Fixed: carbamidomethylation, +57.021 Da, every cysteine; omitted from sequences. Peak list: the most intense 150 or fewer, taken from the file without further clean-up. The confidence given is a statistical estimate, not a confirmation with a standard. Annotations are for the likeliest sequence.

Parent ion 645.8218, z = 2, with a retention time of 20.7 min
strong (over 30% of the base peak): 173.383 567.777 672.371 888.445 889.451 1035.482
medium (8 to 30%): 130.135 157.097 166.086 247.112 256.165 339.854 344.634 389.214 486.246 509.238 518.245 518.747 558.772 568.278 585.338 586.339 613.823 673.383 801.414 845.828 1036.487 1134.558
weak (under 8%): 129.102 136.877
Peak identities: 389.214 = y3 +NQK; 585.338 = y5 +PV; 672.371 = y6 +S; 801.414 = y7 +E; 888.445 = y8 +S; 1035.482 = y9 +M[+15.9949]; 518.245 = y9++; 1134.558 = y10 +V; 567.777 = y10++; 157.097 = b2 +GV; 256.165 = b3 +V; 486.246 = y9-CH4SO++; 509.238 = y9-H2O++; 558.772 = y10-H2O++; 129.102 = a2; 613.823 = precursor-CH4SO++; 247.112 = VM[+15.9949] internal; 518.747 = y9++ 13C; 568.278 = y10++ 13C; 586.339 = y5 13C; 889.451 = y8 13C; 1036.487 = y9 13C
Peptide: GVVM[+15.9949]SESPVNQK, 0.99
Formula: C53H91N15O20S
Monoisotopic mass: 1289.6286 Da
From protein: non-specific serine/threonine protein kinase (spk1, A0A0D8FWM5)
Protein positions: 482-493
Protein's organism: Ferrimicrobium acidiphilum
Measured neutral mass: 1289.629 Da
Residues the ladder does not order: G1-V2, P8-V9, N10-K12

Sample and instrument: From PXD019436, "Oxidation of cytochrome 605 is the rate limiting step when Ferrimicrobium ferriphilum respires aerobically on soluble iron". The sample material stems from Ferrimicrobium acidiphilum DSM 19497. Sample conditions: strain: DSM 19497; material: cells. enzyme=trypsin. Fragmentation was carried out by HCD, with Orbitrap Fusion as the instrument.